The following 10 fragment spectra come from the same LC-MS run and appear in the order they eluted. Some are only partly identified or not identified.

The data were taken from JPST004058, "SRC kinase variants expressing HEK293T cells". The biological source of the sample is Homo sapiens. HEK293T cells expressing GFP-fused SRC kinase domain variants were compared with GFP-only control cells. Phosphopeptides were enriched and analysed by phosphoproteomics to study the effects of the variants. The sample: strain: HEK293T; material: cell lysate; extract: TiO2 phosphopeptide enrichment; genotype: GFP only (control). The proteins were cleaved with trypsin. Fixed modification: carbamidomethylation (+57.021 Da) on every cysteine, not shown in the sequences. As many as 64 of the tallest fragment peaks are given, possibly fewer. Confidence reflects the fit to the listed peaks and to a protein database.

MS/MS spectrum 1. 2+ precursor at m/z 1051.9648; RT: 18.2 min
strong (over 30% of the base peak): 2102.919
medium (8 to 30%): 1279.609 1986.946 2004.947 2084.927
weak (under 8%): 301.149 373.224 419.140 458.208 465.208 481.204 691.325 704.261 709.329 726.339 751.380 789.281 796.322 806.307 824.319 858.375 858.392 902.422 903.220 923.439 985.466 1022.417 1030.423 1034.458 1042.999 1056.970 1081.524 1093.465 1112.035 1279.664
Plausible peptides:
1. SNVSSPAT(ph)PTASSSSSTTPTR (likely)
2. SNVSS(ph)PATPTASSSSSTTPTR (long shot)
Annotated peaks, assuming the first: 373.224 y3, 923.439 y9, 1081.524 y11, 1279.609 y13, 858.375 y17^2+, 301.149 b3, 824.319 b8, 1022.417 b10, 1093.465 b11, 902.422 y19-H3PO4^2+, 726.339 b8-H3PO4, 806.307 b8-H2O, 796.322 a8, 2102.919 parent

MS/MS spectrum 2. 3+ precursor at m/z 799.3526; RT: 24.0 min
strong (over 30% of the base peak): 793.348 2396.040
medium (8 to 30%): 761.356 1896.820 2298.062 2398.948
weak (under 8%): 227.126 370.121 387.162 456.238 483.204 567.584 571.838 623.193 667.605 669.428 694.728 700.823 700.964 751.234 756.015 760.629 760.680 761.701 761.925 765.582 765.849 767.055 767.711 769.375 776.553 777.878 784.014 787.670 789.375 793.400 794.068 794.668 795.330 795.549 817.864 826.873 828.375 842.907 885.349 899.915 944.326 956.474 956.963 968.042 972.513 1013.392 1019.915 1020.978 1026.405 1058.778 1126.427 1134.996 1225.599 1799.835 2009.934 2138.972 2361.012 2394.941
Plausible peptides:
1. QEEIDES(ph)DDDLDDKPSPIKK (likely)
2. QEEIDESDDDLDDKPS(ph)PIKK (long shot)
Annotated peaks, assuming the first: 669.428 y6, 826.873 y14^2+, 1896.820 y16, 2009.934 y17, 2138.972 y18, 777.878 y14-H3PO4^2+, 817.864 y14-H2O^2+, 899.915 y16-H3PO4^2+, 956.474 y17-H3PO4^2+, 1020.978 y18-H3PO4^2+, 370.121 b3-NH3, 483.204 b4-NH3, 793.348 parent-H2O^3+, 2396.040 parent

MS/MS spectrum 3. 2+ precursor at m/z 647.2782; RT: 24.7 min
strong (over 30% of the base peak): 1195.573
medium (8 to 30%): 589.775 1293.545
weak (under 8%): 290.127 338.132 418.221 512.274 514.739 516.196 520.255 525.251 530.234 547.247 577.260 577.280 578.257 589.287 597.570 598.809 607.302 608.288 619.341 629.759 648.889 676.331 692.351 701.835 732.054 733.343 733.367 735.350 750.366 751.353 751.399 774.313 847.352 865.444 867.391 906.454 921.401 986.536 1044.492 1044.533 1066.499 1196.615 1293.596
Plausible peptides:
1. FY(ph)IGGVSEDAR (very likely)
Annotated peaks: 577.260 y5, 676.331 y6, 733.343 y7, 1293.545 parent

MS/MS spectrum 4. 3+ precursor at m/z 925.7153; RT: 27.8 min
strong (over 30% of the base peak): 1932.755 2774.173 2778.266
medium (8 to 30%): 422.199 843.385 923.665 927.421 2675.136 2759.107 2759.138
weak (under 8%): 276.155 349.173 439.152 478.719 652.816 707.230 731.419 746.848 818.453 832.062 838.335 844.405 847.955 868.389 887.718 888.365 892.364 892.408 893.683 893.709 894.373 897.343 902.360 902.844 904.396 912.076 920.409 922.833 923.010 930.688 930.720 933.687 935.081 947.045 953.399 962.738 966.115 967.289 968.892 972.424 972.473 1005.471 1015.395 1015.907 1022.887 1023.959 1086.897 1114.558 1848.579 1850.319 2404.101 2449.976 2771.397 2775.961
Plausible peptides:
1. RYGLLQSS(ph)DNSEDEEEPPDNADSK (toss-up)
2. RYGLLQSSDNS(ph)EDEEEPPDNADSK (long shot)
Annotated peaks, assuming the first: 349.173 y3, 843.385 y8, 422.199 y8^2+, 972.424 y9, 838.335 y15^2+, 1086.897 y19^2+, 731.419 b6, 818.453 b7, 902.360 b15^2+, 1932.755 b16

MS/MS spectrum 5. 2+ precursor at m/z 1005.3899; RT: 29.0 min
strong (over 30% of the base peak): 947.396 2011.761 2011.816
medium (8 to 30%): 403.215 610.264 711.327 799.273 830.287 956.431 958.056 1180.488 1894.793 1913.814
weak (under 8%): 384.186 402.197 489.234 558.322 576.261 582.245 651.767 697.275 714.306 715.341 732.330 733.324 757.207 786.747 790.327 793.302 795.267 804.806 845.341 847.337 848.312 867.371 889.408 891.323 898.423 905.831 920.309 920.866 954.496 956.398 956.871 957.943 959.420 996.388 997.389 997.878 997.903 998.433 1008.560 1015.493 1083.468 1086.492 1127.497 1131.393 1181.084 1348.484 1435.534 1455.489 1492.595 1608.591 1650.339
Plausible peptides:
1. SLNSSSSS(ph)PPSS(ph)PTMMPR (long shot)
2. SLNSSSS(ph)SPPSS(ph)PTMMPR (long shot)
3. SLNSSSSS(ph)PPS(ph)SPTMMPR (long shot)
4. SLNSSSSS(ph)PPSSPT(ph)MMPR (long shot)
Annotated peaks, assuming the first: 403.215 y3, 1180.488 y10, 1608.591 y14, 804.806 y14^2+, 848.312 y15^2+, 402.197 b4, 489.234 b5, 576.261 b6, 830.287 b8, 715.341 y6-NH3, 582.245 y10-NH3^2+, 384.186 b4-H2O, 732.330 b8-H3PO4, 956.398 parent-H3PO4^2+, 996.388 parent-H2O^2+

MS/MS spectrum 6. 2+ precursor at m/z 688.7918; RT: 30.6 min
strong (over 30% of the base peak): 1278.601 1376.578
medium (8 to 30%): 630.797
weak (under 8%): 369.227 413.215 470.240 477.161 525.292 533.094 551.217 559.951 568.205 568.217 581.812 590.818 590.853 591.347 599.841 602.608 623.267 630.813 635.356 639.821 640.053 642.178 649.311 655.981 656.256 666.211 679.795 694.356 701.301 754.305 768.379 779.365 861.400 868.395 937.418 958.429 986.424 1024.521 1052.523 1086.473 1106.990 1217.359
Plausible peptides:
1. RWS(ph)IVSS(ph)PER (toss-up)
Annotated peaks: 568.217 y4, 754.305 y6, 623.267 b4, 470.240 y4-H3PO4, 525.292 b4-H3PO4, 679.795 parent-H2O^2+, 1376.578 parent

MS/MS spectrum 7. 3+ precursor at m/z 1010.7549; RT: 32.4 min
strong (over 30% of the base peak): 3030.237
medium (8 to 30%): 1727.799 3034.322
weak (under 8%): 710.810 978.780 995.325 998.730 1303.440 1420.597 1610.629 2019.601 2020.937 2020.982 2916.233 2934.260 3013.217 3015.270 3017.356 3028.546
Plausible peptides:
1. ERECS(ph)PSS(ph)PLPPLPEDEEGSEVTNSK (toss-up)
2. ERECS(ph)PS(ph)SPLPPLPEDEEGSEVTNSK (long shot)
3. ERECSPS(ph)S(ph)PLPPLPEDEEGSEVTNSK (long shot)
Annotated peaks, assuming the first: 1420.597 y13, 710.810 y13^2+, 1727.799 y16, 1303.440 b10, 1610.629 b13, 995.325 b8-H3PO4, 3030.237 parent

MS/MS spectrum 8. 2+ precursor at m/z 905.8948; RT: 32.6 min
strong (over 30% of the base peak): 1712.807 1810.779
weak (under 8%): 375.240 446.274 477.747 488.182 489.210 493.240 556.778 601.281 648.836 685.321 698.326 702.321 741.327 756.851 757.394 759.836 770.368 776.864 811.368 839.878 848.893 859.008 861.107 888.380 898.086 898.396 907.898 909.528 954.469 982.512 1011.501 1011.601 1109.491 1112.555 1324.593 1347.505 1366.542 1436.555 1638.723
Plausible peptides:
1. (ac)-MENALTGS(ph)QSSHASLR (very likely)
2. (ac)-MENALTGSQS(ph)SHASLR (long shot)
Annotated peaks, assuming the first: 375.240 y3, 446.274 y4, 757.394 y7, 1109.491 y10, 488.182 b4, 702.321 b6, 1436.555 b13, 954.469 y9-H3PO4, 477.747 y9-H3PO4^2+, 1011.501 y10-H3PO4, 1112.555 y11-H3PO4, 556.778 y11-H3PO4^2+, 648.836 y13-H3PO4^2+, 770.368 y15-H3PO4^2+, 741.327 b7-H2O, 1347.505 b12-H2O, 1810.779 parent

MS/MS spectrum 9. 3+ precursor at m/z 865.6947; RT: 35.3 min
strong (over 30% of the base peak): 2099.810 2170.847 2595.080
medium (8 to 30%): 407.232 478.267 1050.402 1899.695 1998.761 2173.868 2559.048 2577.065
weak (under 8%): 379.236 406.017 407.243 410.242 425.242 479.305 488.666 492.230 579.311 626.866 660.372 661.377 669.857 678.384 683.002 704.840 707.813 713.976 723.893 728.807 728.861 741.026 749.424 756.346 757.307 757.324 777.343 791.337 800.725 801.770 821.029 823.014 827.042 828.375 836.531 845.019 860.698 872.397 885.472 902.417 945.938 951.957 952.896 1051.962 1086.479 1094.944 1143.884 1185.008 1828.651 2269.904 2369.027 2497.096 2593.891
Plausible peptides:
1. EPVVATVALT(ph)EARDSDS(ph)SDTDEK (long shot)
2. EPVVATVALTEARDS(ph)DS(ph)SDTDEK (long shot)
3. EPVVATVALT(ph)EARDS(ph)DSSDTDEK (long shot)
4. EPVVATVALT(ph)EARDSDSS(ph)DTDEK (long shot)
Annotated peaks, assuming the first: 492.230 y4, 488.666 y8^2+, 1828.651 y15, 1899.695 y16, 1998.761 y17, 2099.810 y18, 1050.402 y18^2+, 2170.847 y19, 2269.904 y20, 757.307 y20^3+, 1185.008 y21^2+, 425.242 b4, 1086.479 y20-H3PO4^2+, 407.232 b4-H2O, 478.267 b5-H2O, 579.311 b6-H2O, 678.384 b7-H2O, 749.424 b8-H2O, 660.372 b13-H3PO4^2+, 902.417 b17-H3PO4^2+, 945.938 b18-H3PO4^2+, 2595.080 parent

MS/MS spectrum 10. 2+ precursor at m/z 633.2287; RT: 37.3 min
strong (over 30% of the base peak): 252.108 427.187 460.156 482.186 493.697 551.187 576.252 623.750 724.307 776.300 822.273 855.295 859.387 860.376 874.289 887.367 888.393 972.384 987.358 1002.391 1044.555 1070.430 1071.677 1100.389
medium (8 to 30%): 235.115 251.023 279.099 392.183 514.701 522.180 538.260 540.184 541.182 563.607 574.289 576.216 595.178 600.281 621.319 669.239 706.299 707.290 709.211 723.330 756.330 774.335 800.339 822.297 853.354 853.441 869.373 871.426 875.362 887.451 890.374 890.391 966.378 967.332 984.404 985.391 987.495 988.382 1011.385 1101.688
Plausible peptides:
1. DYLAHS(ph)SMDF (toss-up)
2. DYLAHSS(ph)MDF (toss-up)
Annotated peaks, assuming the first: 874.289 y7, 987.358 y8, 279.099 b2, 392.183 b3, 600.281 b5, 1100.389 b9, 776.300 y7-H3PO4, 756.330 b7-H3PO4, 887.367 b8-H3PO4, 967.332 b8-H2O, 1002.391 b9-H3PO4